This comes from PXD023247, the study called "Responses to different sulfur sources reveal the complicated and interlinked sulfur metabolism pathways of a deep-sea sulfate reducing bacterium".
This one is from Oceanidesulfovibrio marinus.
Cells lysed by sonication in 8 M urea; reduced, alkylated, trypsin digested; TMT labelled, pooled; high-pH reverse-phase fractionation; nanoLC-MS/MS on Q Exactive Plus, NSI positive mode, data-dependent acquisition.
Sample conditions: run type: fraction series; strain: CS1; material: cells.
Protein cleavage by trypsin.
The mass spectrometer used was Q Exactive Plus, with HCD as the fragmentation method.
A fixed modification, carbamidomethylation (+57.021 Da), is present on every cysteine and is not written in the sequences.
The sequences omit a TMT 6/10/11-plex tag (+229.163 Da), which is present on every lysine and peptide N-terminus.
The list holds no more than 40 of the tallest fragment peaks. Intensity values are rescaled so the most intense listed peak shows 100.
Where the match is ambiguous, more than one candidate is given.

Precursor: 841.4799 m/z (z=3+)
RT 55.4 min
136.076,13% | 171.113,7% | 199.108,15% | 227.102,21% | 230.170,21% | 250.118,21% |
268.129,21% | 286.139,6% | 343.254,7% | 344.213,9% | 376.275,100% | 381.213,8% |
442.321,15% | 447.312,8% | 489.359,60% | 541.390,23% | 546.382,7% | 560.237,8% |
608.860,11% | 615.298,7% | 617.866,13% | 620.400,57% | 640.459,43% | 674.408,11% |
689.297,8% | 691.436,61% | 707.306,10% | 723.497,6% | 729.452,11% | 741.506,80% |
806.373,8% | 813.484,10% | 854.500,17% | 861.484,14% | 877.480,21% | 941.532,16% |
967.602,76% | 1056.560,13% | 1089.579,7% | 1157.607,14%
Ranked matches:
1. LVVVTPEPTSLTDSYAMIK [0.99]
Modified residues: only the fixed ones
Molecular formula: C109[13C]8H194N22[15N]2O34S
Matched intensity: 80%
Bond coverage: 14 of 18
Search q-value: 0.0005
Protein match: MinD/ParA family protein (DQK91_20840, A0A6P1ZDY4)
Location: 145-163
Precursor neutral mass: 2521.418 Da
Labelled peaks: 136.076 -> immonium Y, 171.113 -> int. TP-CO, 199.108 -> int. TP, 227.102 -> int. PE, 230.170 -> whole tag, 268.129 -> int. PTS-H2O, 286.139 -> int. PTS, 343.254 -> b(1), 376.275 -> y(1), 442.321 -> b(2), 489.359 -> y(2), 541.390 -> b(3), 615.298 -> int. PTSLTD, 620.400 -> y(3), 640.459 -> b(4), 674.408 -> y(4)-NH3, 691.436 -> y(4), 723.497 -> b(5)-H2O, 741.506 -> b(5), 854.500 -> y(5), 941.532 -> y(6), 967.602 -> b(7), 1056.560 -> y(7), 1157.607 -> y(8)